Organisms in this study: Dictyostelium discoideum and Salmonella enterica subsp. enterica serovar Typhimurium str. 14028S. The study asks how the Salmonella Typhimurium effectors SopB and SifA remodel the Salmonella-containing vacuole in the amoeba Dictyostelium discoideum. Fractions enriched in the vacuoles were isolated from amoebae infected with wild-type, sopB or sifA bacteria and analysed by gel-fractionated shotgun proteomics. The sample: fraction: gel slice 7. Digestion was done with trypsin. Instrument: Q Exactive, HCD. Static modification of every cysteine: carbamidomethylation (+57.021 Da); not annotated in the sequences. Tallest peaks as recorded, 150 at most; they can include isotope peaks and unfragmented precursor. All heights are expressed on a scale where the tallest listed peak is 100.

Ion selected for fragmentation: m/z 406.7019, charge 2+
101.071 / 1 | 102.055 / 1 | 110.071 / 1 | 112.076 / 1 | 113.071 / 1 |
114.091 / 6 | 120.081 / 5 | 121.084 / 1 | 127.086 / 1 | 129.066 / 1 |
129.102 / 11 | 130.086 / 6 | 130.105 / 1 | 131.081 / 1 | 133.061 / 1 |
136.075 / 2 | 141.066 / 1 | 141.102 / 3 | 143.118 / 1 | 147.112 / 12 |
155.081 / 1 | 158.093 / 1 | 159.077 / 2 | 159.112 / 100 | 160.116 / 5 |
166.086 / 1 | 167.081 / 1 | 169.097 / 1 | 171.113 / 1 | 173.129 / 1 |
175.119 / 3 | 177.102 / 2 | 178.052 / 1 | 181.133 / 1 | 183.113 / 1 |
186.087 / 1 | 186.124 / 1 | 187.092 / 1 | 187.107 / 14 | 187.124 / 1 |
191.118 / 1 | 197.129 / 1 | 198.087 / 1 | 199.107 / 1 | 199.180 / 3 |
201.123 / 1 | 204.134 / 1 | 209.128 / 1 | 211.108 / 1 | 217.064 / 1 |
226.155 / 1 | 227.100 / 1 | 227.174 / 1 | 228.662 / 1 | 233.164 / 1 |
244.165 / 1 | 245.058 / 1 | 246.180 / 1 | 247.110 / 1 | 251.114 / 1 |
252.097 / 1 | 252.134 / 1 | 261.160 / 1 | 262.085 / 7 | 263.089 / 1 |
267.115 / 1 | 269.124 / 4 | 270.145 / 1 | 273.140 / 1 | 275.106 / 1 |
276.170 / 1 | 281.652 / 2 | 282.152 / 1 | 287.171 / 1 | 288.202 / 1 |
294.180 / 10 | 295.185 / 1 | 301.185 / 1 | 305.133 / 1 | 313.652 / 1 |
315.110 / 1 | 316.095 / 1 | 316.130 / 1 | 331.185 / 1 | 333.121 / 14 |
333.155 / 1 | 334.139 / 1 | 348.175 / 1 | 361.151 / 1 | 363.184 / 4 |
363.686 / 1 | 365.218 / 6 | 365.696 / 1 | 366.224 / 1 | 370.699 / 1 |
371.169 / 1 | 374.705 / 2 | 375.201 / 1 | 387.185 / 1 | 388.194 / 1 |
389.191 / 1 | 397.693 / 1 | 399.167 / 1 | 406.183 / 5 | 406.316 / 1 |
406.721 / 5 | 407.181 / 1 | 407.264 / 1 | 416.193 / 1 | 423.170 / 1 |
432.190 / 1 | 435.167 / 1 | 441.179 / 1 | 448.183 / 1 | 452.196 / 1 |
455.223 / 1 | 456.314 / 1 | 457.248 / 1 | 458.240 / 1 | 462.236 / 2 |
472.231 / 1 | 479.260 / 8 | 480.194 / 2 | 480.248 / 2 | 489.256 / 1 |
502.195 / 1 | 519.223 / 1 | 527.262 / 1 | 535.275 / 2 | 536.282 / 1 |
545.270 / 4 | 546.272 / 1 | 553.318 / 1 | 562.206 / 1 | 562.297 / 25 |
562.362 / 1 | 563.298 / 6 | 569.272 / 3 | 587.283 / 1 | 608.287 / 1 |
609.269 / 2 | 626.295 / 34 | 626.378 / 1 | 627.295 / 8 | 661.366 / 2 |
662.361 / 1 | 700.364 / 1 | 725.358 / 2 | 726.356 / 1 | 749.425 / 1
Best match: SVM[+15.9949]NAFK
Confidence in the match: 0.99
Modifications: oxidation on M3 | Chemical formula: C35H57N9O11S | Monoisotopic mass: 811.3898 Da | Cleavages seen: 6 of 6 | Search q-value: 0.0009 | From protein: Large ribosomal subunit protein uL10 (rplp0, P22685) | Location: 236-242 | Taxon: Dictyostelium discoideum | Neutral mass: 811.389 Da | Stretches of unproven order: none
Interpreted peaks: immonium F 120.081 | immonium F iso1 121.084 | y1-H2O 129.102 | y1-NH3 130.086 | y1-H2O iso1 130.105 | y1 147.112 | internal-NA-CO 158.093 | a2 159.112 | a2 iso1 160.116 | b2-H2O 169.097 | internal-NA 186.087 | internal-NA iso1 187.092 | b2 187.107 | internal-VM[+15.9949] 247.110 | internal-M[+15.9949]N 262.085 | internal-M[+15.9949]N iso1 263.089 | b3-CH4SO 270.145 | y2-H2O 276.170 | y5-CH4SO^2 281.652 | y5-CH4SO^2 iso1 282.152 | y2 294.180 | y2 iso1 295.185 | y5^2 313.652 | b3-H2O 316.130 | y6-CH4SO^2 331.185 | internal-M[+15.9949]NA 333.121 | internal-NAF 333.155 | b3 334.139 | internal-VM[+15.9949]N 361.151 | y6^2 363.184 | y6^2 iso1 363.686 | y3 365.218 | y3 iso1 366.224 | precursor-CH4SO^2 374.705 | precursor-H2O^2 397.693 | internal-VM[+15.9949]NA 432.190 | b4 448.183 | b5-CH4SO 455.223 | y4-NH3 462.236 | y4 479.260 | internal-M[+15.9949]NAF 480.194 | b5-NH3 502.195 | b5 519.223 | y5-CH4SO 562.297 | y5-CH4SO iso1 563.298 | y5-NH3 609.269 | y5 626.295 | y5 iso1 627.295 | y6-CH4SO 661.366 | y6 725.358 | y6 iso1 726.356